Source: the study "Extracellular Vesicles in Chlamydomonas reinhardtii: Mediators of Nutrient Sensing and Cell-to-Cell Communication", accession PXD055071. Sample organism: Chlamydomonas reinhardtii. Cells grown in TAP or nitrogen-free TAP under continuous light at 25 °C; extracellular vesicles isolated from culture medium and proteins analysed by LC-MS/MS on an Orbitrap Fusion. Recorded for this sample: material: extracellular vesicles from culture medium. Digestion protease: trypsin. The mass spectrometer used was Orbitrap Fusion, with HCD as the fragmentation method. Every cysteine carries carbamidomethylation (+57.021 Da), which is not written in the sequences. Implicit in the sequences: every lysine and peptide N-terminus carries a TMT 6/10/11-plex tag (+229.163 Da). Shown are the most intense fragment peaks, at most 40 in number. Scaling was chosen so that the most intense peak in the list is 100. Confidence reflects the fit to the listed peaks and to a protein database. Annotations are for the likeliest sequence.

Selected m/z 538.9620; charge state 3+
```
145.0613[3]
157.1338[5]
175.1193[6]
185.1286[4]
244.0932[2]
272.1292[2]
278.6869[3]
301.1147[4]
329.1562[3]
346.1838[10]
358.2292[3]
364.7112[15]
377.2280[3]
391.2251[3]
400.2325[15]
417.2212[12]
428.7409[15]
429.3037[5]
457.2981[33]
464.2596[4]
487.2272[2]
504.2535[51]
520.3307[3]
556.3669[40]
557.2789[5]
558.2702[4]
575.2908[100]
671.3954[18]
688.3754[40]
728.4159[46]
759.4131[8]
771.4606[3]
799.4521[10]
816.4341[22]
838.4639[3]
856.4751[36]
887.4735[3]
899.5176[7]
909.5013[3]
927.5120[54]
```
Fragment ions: 175.1193 y1 | 346.1838 y3 | 417.2212 y4 | 504.2535 y5 | 575.2908 y6 | 688.3754 y7 | 759.4131 y8 | 816.4341 y9 | 887.4735 y10 | 358.2292 b2 | 457.2981 b3 | 556.3669 b4 | 671.3954 b5 | 728.4159 b6 | 799.4521 b7 | 856.4751 b8 | 927.5120 b9 | 329.1562 y3-17 | 487.2272 y5-17 | 557.2789 y6-18 | 558.2702 y6-17 | 838.4639 b8-18 | 909.5013 b9-18 | 429.3037 a3 | 771.4606 a7 | 899.5176 a9 | 157.1338 internal AI-28 | 185.1286 internal AI | 244.0932 internal N(deam)GA | 301.1147 internal N(deam)GAG
Sequence: AGVVN(deam)GAGAIASAGNR (prob. 99%)
Calculated mass: 1613.8688 Da | Share of listed intensity explained: 89% | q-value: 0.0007 | Measured neutral mass: 1613.864 Da | Residues the ladder does not order: A1-G2, G14-N15